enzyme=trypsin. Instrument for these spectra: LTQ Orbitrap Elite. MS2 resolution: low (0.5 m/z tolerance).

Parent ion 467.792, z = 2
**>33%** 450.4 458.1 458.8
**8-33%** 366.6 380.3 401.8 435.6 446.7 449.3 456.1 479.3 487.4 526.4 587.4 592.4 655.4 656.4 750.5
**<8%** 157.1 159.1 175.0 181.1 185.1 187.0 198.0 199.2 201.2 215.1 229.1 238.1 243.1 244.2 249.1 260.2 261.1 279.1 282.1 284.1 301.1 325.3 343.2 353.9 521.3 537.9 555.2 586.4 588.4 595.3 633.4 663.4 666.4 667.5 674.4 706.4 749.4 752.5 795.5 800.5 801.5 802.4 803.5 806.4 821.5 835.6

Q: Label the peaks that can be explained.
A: 181.1: y1 +R(+6.02); 380.3: y3 +QA; 479.3: y4 +V; 592.4: y5 +I; 663.4: y6 +A; 750.5: y7 +S; 821.5: y8 +A; 185.1: b2 +IA; 343.2: b4 +SA; 666.4: b7-17; 244.2: a3; 655.4: a7; 458.8: precursor-18^2+

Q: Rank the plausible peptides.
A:
* IASAIVQAR(+6.02) | 99%